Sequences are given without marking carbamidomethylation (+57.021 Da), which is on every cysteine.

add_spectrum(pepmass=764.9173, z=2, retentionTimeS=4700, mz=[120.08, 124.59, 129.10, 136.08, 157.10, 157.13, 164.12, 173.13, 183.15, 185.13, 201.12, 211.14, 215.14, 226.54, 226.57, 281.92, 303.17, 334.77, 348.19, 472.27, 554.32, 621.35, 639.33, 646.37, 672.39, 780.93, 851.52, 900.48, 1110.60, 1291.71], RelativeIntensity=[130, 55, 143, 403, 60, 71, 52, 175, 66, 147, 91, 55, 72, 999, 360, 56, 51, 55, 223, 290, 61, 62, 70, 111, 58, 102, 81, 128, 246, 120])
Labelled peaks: 136.08 immonium Y, 472.27 y4, 1110.60 y10, 348.19 b3, 185.13 b2, 129.10 y1-H2O, 900.48 y8, 157.13 a2, 639.33 int PLAEID
ID: ALYAPLAEIDPEVK
How sure: 0.90
Not ruled out: nothing close
Modifications: none
Chemical formula: C71H113N15O22
Theoretical neutral mass: 1527.8185 Da
Error: +1.0 ppm
Matched intensity: 37%
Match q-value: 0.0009
Observed mass: 1527.820 Da

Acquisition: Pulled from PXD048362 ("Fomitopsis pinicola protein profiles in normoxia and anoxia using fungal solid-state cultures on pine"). Sample species: Fomitopsis pinicola. Digest: trypsin. Recorded on Orbitrap Exploris 480.